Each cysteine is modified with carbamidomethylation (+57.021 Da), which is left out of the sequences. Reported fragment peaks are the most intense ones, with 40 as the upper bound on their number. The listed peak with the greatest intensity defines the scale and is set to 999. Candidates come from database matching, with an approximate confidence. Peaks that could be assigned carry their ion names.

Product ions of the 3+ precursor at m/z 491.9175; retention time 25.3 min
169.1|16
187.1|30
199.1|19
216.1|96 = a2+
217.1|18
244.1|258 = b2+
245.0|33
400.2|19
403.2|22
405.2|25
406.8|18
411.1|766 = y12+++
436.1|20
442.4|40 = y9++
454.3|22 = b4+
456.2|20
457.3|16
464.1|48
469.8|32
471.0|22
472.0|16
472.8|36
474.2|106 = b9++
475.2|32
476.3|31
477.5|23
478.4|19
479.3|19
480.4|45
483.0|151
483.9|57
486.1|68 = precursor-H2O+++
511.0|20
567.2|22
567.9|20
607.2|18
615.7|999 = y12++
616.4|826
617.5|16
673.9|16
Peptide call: GWPLHPGSNQGAPR (85%)
Mods: none
Formula: C65H96N22O18
Theoretical neutral mass: 1472.7273 Da
Error: +2.3 ppm
Intensity explained: 58%
Bonds covered: 4 of 13
Observed mass: 1472.731 Da
Peptide ends: one end was not made by the enzyme

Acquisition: Note that the data were acquired on Orbitrap Fusion ETD with CID fragmentation. Expect fragment mass errors of up to 0.5 m/z. No biological sample was used; the peptides were synthesised.